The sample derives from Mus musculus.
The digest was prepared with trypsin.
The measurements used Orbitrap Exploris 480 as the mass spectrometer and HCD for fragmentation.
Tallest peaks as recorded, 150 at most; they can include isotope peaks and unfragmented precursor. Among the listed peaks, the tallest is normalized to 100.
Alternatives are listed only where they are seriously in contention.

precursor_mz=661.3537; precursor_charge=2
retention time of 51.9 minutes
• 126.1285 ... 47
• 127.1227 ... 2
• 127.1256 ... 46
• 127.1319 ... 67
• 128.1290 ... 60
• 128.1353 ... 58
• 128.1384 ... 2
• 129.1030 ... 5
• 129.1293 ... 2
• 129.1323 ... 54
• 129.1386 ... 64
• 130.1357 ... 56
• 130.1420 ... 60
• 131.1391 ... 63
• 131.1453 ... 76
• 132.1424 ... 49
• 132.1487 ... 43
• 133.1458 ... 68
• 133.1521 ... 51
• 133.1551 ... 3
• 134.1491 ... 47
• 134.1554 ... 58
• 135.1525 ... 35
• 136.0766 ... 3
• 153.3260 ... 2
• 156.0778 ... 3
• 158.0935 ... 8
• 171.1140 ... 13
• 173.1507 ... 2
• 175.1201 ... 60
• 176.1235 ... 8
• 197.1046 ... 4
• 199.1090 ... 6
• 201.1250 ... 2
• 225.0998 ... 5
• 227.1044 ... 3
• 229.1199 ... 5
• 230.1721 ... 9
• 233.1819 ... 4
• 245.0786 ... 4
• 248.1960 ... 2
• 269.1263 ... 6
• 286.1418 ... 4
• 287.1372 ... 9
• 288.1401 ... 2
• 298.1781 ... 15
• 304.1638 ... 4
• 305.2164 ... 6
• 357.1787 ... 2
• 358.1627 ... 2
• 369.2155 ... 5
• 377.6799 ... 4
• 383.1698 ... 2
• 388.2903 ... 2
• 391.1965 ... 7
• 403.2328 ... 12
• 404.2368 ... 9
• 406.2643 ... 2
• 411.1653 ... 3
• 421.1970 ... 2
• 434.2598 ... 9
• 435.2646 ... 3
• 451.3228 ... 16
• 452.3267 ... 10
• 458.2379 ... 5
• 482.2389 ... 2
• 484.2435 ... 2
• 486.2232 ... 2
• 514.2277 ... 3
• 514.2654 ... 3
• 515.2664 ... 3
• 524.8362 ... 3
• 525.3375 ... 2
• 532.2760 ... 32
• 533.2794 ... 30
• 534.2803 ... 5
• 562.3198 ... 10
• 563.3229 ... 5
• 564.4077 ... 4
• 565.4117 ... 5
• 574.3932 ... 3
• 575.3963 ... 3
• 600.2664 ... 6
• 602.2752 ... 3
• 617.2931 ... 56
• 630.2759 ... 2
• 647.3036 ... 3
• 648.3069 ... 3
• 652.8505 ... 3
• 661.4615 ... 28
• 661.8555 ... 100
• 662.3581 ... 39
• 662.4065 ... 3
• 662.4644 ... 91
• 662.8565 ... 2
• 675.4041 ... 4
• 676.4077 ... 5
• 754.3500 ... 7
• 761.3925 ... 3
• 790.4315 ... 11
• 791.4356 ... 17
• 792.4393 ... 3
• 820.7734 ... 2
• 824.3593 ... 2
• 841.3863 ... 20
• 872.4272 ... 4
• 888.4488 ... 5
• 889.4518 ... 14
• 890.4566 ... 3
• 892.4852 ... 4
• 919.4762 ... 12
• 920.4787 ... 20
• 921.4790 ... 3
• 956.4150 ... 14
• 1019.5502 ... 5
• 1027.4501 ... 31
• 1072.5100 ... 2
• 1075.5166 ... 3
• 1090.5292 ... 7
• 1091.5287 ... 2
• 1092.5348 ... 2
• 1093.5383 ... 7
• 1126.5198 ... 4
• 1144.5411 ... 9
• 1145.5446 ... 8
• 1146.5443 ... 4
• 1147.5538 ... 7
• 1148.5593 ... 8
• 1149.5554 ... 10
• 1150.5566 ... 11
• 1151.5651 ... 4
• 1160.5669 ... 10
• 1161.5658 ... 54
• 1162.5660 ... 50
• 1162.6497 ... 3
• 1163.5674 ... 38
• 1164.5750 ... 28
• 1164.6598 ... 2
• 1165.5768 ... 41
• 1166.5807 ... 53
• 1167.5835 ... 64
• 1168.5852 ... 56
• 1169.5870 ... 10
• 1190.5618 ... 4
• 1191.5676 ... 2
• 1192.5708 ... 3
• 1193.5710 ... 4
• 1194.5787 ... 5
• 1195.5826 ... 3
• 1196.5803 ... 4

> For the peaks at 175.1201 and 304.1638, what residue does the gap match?
The match is glutamate (E): gap 129.0437, residue mass 129.0426.

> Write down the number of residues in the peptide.
The peptide has 8 residues.

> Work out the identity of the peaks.
y1+ at 175.1201; y2+ at 304.1638; y3+ at 403.2328; y4+ at 532.2760; y5+ at 647.3036; y7+ at 888.4488; b1+ at 434.2598; b2+ at 562.3198; b3+ at 675.4041; b4+ at 790.4315; b5+ at 919.4762; y1-NH3+ at 158.0935; y2-NH3+ at 287.1372; y4-H2O+ at 514.2654; y5-NH3+ at 630.2759; a1+ at 406.2643; internal-QLD at 357.1787; internal-LDE at 358.1627; internal-QLDE at 486.2232; whole tag at 305.2164; tag reporter at 126.1285; tag reporter at 127.1227; tag reporter at 127.1256; tag reporter at 127.1319; tag reporter at 128.1290; tag reporter at 128.1353; tag reporter at 128.1384; tag reporter at 129.1293; tag reporter at 129.1323; tag reporter at 129.1386; tag reporter at 130.1357; tag reporter at 130.1420; tag reporter at 131.1391; tag reporter at 131.1453; tag reporter at 132.1424; tag reporter at 132.1487; tag reporter at 133.1458; tag reporter at 133.1521; tag reporter at 133.1551; tag reporter at 134.1491; tag reporter at 134.1554; tag reporter at 135.1525; y1+ iso1 at 176.1235; y2-NH3+ iso1 at 288.1401; b1+ iso1 at 435.2646; b2+ iso1 at 563.3229

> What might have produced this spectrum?
(tmtpro)-EQLDEVER
Conf.: near certain, 99%
Lower-ranked matches: none close

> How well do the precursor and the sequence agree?
By calculation the m/z is 661.3496, which means an error of +6.2 ppm.

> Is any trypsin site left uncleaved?
No missed cleavages.